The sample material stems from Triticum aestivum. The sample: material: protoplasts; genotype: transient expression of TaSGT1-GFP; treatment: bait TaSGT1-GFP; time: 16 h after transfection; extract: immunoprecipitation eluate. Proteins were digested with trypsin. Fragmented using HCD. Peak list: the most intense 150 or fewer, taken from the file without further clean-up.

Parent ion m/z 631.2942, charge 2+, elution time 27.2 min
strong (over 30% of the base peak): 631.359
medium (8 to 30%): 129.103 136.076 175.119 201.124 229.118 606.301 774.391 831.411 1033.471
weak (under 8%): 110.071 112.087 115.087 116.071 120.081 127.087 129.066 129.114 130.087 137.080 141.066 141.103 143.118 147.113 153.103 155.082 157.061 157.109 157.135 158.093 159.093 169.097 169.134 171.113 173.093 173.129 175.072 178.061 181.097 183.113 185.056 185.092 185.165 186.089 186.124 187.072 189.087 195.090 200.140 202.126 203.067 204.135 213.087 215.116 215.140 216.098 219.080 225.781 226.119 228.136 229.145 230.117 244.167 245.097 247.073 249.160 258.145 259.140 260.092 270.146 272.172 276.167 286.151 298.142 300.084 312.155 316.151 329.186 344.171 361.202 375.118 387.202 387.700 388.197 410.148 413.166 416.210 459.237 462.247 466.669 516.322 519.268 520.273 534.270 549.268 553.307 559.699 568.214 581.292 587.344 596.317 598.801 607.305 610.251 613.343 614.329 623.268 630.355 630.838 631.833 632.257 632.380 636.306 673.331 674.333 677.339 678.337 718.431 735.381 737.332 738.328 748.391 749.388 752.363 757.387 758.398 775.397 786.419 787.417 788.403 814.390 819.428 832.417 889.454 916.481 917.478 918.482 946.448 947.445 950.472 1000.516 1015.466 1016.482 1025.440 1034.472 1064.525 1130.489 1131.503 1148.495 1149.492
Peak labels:
- y1+, 175.119
- y2+, 361.202
- y3+, 462.247
- y4+, 519.268
- y5+, 606.301
- y6+, 677.339
- y7+, 774.391
- y7++, 387.700
- y8+, 831.411
- y8++, 416.210
- y9+, 946.448
- y10+, 1033.471
- y11+, 1148.495
- b2+, 229.118
- b3+, 316.151
- y1-H2O+, 157.109
- y1-NH3+, 158.093
- y2-NH3+, 344.171
- y8-NH3+, 814.390
- y10-H2O+, 1015.466
- y11-H2O+, 1130.489
- b3-H2O+, 298.142
- b4-H2O+, 413.166
- a2+, 201.124
- int(GP-CO), 127.087
- int(PA-CO), 141.103
- int(GP), 155.082
- int(PA), 169.097
- int(DS-CO), 175.072
- int(DS-H2O), 185.056
- int(DS), 203.067
- int(ASG), 216.098
- int(GPA), 226.119
- int(DSDG), 375.118
- immonium R-NH3, 112.087
- immonium R, 129.114
- immonium W, 159.093
- a2+ M+1, 202.126
- y4+ M+1, 520.273
- y5+ M+1, 607.305
- y6+ M+1, 678.337
- y7+ M+1, 775.397
- y8+ M+1, 832.417
- y9+ M+1, 947.445
- y10+ M+1, 1034.472
- y11+ M+1, 1149.492
Candidates:
1. LDSDGPASGTWR [0.99]
PTMs: none
Precursor mass error: +0.3 ppm
Matched intensity: 37%
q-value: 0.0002
Order not shown by the fragments: none